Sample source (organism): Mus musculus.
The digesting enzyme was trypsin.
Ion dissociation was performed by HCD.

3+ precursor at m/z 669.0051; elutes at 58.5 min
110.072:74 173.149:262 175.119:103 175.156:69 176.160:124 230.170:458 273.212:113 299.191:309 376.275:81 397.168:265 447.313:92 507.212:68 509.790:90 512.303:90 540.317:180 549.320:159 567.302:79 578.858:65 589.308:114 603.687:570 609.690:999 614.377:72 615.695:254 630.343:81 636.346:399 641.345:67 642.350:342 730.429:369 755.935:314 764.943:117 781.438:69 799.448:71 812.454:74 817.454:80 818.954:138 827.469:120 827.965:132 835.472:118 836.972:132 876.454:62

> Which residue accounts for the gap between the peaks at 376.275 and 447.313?
Spacing 71.038 -> alanine (A), residue mass 71.037.

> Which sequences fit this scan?
[TMT6plex]-S[Phospho]PGEAK[TMT6plex]S[Phospho]PGEAK[TMT6plex] 99%

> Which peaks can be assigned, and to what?
230.170 (tag ion), 636.346 (parent-H3PO4³⁺), 730.429 (y5), 755.935 (y11-H3PO4²⁺), 397.168 (b1), 589.308 (b7-H3PO4²⁺), 447.313 (y2), 376.275 (y1), 614.377 (y8-H3PO4²⁺), 799.448 (y6-H3PO4), 578.858 (y7-H3PO4²⁺)

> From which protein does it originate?
Neurofilament heavy polypeptide (Nefh, P19246), residues 523 to 534.

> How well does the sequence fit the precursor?
Error -0.2 ppm vs. calculated m/z 669.0052.

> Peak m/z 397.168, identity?
The ion at m/z 397.168 is b1, corresponding to the first residue (S), charge 1+.